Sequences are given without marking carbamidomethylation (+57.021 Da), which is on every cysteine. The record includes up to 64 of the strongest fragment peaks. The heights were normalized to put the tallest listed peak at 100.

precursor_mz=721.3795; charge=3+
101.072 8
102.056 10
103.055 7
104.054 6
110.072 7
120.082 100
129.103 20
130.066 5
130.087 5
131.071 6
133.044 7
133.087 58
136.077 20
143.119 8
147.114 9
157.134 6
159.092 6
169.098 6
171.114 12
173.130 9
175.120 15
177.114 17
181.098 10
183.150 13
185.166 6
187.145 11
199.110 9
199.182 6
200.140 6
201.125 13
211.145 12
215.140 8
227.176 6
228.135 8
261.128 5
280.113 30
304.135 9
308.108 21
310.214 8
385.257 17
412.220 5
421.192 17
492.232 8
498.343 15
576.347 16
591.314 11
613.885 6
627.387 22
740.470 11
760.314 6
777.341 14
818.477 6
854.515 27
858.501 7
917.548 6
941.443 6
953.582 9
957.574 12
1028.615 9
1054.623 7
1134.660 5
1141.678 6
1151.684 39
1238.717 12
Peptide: CFLAGNNFSPTVNLELPLR
Confidence in the match: firm, 99%
Modified residues: only the fixed ones
Elemental formula: C97H152N26O28S
Monoisotopic mass: 2161.0990 Da
Precursor mass error: +8.2 ppm
Intensity explained: 61%
Backbone bonds with an ion: 14 of 18
Protein: Mucin-4 (MUC4, Q99102)
Residues: 5156-5174
Labelled peaks:
175.120	y1
385.257	y3
498.343	y4
627.387	y5
740.470	y6
854.515	y7
953.582	y8
1054.623	y9
1151.684	y10
576.347	y10^2
1238.717	y11
308.108	b2
421.192	b3
492.232	b4
777.341	b7
1134.660	y10-NH3
760.314	b7-NH3
133.044	a1
280.113	a2
171.114	internal PT-CO
173.130	internal TV-CO
181.098	internal PT-H2O
183.150	internal LP-CO
199.110	internal PT
200.140	internal NL-CO
201.125	internal TV
211.145	internal LP
228.135	internal NL
412.220	internal PTVN
102.056	imm(E)
120.082	imm(F)

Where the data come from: The sample analysed here came from Homo sapiens. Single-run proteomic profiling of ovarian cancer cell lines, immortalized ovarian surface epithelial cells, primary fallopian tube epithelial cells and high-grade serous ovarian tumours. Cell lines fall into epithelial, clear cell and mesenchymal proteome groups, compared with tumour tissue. Experimental condition: material: cell line; clinical group: cervical cancer; strain: ME180. The peptides result from digestion with trypsin. Fragmentation by HCD.